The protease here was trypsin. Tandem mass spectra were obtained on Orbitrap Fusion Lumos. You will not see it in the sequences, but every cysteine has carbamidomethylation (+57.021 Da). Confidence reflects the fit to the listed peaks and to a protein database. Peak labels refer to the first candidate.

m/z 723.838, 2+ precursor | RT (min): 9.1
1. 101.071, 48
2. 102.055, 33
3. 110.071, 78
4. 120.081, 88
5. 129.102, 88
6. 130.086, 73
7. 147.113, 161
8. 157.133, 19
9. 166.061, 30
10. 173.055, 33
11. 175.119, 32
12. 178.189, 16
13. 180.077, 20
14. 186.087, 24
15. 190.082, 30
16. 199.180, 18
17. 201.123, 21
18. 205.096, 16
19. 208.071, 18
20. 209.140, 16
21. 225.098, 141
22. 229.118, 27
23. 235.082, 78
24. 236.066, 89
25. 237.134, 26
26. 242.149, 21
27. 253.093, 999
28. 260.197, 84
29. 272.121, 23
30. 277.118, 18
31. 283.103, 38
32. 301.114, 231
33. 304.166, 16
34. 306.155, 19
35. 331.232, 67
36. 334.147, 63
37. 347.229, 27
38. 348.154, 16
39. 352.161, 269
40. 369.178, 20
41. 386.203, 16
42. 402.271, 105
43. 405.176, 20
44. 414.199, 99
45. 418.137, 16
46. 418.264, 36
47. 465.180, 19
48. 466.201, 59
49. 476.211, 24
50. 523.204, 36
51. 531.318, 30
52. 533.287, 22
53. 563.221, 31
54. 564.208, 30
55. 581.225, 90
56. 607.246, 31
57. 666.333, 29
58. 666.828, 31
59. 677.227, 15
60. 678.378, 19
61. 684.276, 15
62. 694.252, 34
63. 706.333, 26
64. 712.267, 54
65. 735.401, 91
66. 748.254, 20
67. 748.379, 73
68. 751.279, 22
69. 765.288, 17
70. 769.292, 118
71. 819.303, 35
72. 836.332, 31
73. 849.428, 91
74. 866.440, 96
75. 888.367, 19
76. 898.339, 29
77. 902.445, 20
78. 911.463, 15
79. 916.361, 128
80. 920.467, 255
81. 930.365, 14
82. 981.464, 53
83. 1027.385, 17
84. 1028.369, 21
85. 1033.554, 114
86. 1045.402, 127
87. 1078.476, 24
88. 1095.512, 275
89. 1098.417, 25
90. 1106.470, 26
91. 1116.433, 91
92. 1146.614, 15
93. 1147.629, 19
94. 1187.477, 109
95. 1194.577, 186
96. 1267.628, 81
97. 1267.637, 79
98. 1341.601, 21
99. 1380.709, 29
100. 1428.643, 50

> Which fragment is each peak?
102.055 imm(E) | 110.071 imm(H) | 120.081 imm(F) | 129.102 y1-H2O | 130.086 y1-NH3 | 147.113 y1 | 205.096 int. GF | 209.140 int. HV-CO | 225.098 a2 | 235.082 b2-H2O | 237.134 int. HV | 253.093 b2 | 260.197 y2 | 277.118 int. FE | 331.232 y3 | 334.147 b3-H2O | 348.154 int. FEA | 352.161 b3 | 402.271 y4 | 405.176 int. GFEA | 418.137 int. NDMG | 465.180 int. MGFE | 466.201 b4 | 523.204 b9^2+ | 531.318 y5 | 563.221 b5-H2O | 564.208 b5-NH3 | 581.225 b5 | 678.378 y6 | 684.276 a6 | 694.252 b6-H2O | 712.267 b6 | 735.401 y7 | 751.279 b7-H2O | 769.292 b7 | 866.440 y8 | 888.367 a8 | 898.339 b8-H2O | 916.361 b8 | 981.464 y9 | 1027.385 b9-H2O | 1028.369 b9-NH3 | 1045.402 b9 | 1078.476 y10-NH3 | 1095.512 y10 | 1098.417 b10-H2O | 1116.433 b10 | 1187.477 b11 | 1194.577 y11

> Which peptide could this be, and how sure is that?
DHVNDMGFEAAIK (prob. 0.99)
Further peaks fit a co-eluting peptide: DGQLIATGSADASIK, 2+, precursor 723.87. Ions: 173.055 b2 | 301.114 b3 | 347.229 y3 | 414.199 b4 | 418.264 y4 | 748.379 y8 | 849.428 y9 | 920.467 y10 | 1033.554 y11